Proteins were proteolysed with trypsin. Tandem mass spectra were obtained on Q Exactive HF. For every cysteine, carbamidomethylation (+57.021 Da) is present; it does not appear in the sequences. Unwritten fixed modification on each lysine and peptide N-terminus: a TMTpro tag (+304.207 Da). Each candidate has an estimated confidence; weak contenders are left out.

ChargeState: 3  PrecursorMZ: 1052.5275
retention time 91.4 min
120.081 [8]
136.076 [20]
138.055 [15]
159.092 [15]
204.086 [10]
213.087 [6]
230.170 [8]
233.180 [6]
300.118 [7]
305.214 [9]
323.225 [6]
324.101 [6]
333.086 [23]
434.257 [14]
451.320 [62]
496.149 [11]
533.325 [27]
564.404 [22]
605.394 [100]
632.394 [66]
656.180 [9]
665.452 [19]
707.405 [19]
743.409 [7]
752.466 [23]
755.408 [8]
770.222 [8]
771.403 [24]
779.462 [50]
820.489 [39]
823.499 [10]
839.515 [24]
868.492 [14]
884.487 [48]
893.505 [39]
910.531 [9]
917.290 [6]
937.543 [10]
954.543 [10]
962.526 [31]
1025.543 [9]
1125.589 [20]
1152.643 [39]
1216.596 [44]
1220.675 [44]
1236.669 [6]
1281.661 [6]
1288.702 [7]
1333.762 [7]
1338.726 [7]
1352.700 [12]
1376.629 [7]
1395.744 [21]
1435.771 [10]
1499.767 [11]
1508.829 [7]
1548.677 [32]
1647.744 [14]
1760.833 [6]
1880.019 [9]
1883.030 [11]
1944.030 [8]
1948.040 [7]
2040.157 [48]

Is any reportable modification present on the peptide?
No.

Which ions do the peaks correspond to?
ion	m/z
Imm-F	120.081
Imm-Y	136.076
Imm-W	159.092
PD internal	213.087
PDS internal	300.118
cleaved tag	305.214
CY internal	324.101
CGD internal	333.086
b1+	434.257
y1+	451.320
YCGD internal	496.149
b2+	533.325
y2+	564.404
b3+	632.394
y3+	665.452
b4+	779.462
y5+	839.515
b5+	893.505
y6+	954.543
y8+	1152.643
b7+	1216.596
y9+	1338.726
b8+	1376.629
y10+	1395.744
y11+	1508.829
b10+	1548.677
b11+	1647.744
b12+	1760.833

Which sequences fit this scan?
EVVFNCYCGDVIGWTPDSSTIK - high, 99%
Probable second peptide in the scan: M[+15.9949]YGVLPWNAFPGK [z=2] - y3+ 605.394, y4+ 752.466, b4+ 771.403, y5+ 823.499, b5+ 884.487, y6+ 937.543, y8+ 1220.675, b8+ 1281.661, y9+ 1333.762, b9+ 1352.700, b10+ 1499.767